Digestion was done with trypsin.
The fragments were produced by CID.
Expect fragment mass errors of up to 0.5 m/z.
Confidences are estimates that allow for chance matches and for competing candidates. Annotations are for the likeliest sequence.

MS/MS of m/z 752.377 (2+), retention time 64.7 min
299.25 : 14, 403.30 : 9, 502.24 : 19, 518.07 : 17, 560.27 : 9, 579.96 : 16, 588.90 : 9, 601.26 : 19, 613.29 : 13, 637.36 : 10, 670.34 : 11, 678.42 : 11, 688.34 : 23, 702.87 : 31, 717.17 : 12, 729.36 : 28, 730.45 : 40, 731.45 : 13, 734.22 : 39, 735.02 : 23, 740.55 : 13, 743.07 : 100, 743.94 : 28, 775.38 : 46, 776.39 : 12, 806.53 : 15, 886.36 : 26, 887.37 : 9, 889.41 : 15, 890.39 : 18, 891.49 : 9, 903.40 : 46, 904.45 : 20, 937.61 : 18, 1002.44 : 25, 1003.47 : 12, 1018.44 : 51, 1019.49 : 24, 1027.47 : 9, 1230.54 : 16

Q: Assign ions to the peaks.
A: 743.07: precursor-H2O 2+ | 775.38: y8 | 903.40: y9 | 702.87: y13 2+ | 729.36: b6 | 886.36: y9-NH3 | 1002.44: y10 | 688.34: y7 | 904.45: y9 isotope | 502.24: b4 | 601.26: b5 | 518.07: y5 | 1230.54: y12 | 613.29: y6-H2O | 776.39: y8 isotope | 1003.47: y10 isotope | 670.34: y7-H2O | 403.30: y4 | 887.37: y9-NH3 isotope

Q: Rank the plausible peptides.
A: VC(pam)DLVQSGIDQGAK
Chance of being right: 90%

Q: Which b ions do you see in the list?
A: b4, b5 and b6.